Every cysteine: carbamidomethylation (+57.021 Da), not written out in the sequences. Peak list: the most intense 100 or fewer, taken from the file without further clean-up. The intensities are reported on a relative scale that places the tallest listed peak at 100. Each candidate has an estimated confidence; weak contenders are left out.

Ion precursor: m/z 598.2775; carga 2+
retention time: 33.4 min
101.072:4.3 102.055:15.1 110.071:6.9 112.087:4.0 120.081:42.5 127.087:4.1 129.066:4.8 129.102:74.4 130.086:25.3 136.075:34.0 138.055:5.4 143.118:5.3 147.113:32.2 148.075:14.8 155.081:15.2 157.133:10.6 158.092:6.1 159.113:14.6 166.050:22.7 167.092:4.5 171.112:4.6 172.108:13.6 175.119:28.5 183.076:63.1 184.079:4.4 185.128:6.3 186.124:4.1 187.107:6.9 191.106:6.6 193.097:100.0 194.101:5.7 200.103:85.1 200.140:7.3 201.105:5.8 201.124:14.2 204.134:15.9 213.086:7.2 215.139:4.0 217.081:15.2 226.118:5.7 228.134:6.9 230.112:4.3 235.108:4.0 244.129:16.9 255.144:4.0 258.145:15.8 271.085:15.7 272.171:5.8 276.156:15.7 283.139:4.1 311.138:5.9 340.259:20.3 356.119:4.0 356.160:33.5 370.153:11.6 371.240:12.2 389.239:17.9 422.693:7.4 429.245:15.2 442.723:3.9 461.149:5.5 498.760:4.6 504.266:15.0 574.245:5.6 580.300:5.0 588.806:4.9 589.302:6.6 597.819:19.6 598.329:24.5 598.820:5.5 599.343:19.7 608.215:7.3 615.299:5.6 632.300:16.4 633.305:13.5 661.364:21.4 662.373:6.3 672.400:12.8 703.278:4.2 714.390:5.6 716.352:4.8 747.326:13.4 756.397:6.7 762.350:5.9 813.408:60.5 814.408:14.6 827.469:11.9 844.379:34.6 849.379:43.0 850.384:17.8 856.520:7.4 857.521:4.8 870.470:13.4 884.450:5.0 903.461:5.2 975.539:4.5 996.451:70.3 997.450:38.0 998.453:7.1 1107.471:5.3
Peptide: AQFSEEDLEK
Posterior probability: 99%
Formula: C51H78N12O21 | Precursor mass error: -0.0 ppm | Explained intensity: 40% | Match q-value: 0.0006 | Source protein: NACHT, LRR and PYD domains-containing protein 6 (Nlrp6, Q91WS2) | Protein positions: 456-465 | Protein's organism: Mus musculus | Order not shown by the fragments: A1-Q2
Labelled peaks:
147.11,y1
276.16,y2
389.24,y3
504.27,y4
762.35,y6
849.38,y7
996.45,y8
200.10,b2
129.10,y1-H2O
130.09,y1-NH3
258.15,y2-H2O
615.30,y5-H2O
183.08,b2-NH3
172.11,a2
461.15,internal SEED
101.07,immonium Q
102.06,immonium E
120.08,immonium F
184.08,b2-NH3 isotope
201.11,b2 isotope
850.38,y7 isotope
997.45,y8 isotope
998.45,y8 2nd isotope

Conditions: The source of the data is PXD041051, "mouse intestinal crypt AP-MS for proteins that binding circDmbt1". The sample analysed here came from Mus musculus. Experimental condition: material: intestinal crypt protein extract; treatment: control RNA probe pull-down; extract: biotin RNA probe pull-down eluate. Cleaved with trypsin. Instrument = Q Exactive; fragmentation = HCD.